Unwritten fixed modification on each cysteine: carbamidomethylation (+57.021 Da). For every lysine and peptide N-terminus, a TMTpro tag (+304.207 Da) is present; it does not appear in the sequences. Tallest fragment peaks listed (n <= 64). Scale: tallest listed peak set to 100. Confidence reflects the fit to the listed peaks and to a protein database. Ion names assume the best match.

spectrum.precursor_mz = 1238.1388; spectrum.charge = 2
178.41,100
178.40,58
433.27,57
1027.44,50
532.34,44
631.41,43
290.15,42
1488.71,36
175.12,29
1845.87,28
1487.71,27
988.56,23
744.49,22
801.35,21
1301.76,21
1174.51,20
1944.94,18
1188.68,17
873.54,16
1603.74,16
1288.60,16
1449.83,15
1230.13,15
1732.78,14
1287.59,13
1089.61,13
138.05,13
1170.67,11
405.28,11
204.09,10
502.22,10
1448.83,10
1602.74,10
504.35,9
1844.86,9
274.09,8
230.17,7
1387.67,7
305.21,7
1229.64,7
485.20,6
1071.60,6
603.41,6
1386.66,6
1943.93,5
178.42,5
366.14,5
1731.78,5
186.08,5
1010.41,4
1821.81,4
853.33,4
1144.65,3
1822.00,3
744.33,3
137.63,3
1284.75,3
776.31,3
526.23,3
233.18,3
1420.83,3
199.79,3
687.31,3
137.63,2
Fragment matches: 175.12 y1 +R; 290.15 y2 +D; 502.22 y4 +PD; 687.31 y6 +GQ; 744.33 y7 +G; 801.35 y8 +G; 1027.44 y10 +PE; 1174.51 y11 +F; 1287.59 y12 +L; 1386.66 y13 +V; 1487.71 y14 +T; 1602.74 y15 +D; 1731.78 y16 +E; 1844.86 y17 +L; 1943.93 y18 +V; 433.27 b1 +Q; 532.34 b2 +V; 631.41 b3 +V; 744.49 b4 +L; 873.54 b5 +E; 988.56 b6 +D; 1089.61 b7 +T; 1188.68 b8 +V; 1301.76 b9 +L; 1448.83 b10 +F; 485.20 y4-NH3; 1010.41 y10-NH3; 1071.60 b7-H2O; 1170.67 b8-H2O; 405.28 a1; 504.35 a2; 603.41 a3; 1420.83 a10; 526.23 int(PEGGGQ); 305.21 whole tag; 1288.60 y12 iso1; 1387.67 y13 iso1; 1449.83 b10 iso1; 1488.71 y14 iso1; 1603.74 y15 iso1
Proposed sequence: QVVLEDTVLFPEGGGQPDDR
Chance of being right: 0.99
PTMs: only the fixed ones
Monoisotopic mass: 2474.2614 Da
Intensity explained: 67%
Cleavages seen: 16 of 19
Peptide ends: one end was not made by the enzyme
Order taken from the database: P11-E12, G15-Q16, P17-D18

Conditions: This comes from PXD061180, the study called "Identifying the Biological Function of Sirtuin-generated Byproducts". The sample material stems from Homo sapiens. Sample details: strain: HCT116; material: cell lysate; extract: soluble fraction after 48-58 °C heat gradient; multiplexed treatments: water control, O-acetyl-ADP-ribose, ADP-ribose, nicotinamide, NAD, AMP (1 mM each). The proteins had been digested by trypsin. Setup: Orbitrap Fusion Lumos, HCD.